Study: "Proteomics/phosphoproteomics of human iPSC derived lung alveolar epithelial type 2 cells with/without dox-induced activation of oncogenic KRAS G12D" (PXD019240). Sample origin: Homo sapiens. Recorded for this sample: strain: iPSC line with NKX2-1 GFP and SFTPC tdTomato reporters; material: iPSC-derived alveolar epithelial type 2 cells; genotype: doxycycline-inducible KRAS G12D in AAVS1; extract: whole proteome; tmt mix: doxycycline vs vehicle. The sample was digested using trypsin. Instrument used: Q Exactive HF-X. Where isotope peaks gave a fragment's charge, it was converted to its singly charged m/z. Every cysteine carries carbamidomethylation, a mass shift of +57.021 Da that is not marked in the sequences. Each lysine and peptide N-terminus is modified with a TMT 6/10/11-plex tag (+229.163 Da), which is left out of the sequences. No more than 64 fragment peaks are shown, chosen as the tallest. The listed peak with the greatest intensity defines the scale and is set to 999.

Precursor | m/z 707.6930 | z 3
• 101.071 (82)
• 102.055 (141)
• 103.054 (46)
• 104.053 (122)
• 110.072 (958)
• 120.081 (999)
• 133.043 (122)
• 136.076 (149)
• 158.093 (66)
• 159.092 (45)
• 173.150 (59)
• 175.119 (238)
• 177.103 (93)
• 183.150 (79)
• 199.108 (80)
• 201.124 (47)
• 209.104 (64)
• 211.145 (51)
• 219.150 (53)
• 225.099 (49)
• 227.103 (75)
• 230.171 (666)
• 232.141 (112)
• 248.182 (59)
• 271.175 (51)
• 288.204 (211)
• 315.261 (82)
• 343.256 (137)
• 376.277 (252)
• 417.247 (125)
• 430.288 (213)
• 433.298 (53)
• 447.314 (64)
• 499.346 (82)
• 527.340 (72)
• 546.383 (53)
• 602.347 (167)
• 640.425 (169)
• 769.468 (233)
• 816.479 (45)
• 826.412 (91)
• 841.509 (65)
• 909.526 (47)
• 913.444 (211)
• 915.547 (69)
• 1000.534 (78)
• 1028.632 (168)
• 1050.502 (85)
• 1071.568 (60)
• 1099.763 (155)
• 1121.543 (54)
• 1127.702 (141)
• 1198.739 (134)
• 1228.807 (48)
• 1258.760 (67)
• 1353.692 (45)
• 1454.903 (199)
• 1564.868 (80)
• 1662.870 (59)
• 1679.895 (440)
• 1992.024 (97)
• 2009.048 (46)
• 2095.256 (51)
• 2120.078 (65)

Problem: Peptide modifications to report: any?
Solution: Nope.

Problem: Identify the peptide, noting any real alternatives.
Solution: LSPLEACAHSFFDELR, 99%

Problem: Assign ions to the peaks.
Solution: 175.119 y1, 288.204 y2, 417.247 y3, 826.412 y6, 913.444 y7, 1050.502 y8, 1121.543 y9, 343.256 b1, 430.288 b2, 527.340 b3, 640.425 b4, 769.468 b5, 1000.534 b7, 1071.568 b8, 158.093 y1-NH3, 271.175 y2-NH3, 315.261 a1, 499.346 a3, 183.150 int. PL-CO, 209.104 int. AH, 211.145 int. PL, 225.099 int. HS, 102.055 imm. E, 110.072 imm. H, 120.081 imm. F, 133.043 imm. C(cam), 230.171 whole tag

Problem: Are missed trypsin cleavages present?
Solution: Missed sites: 0.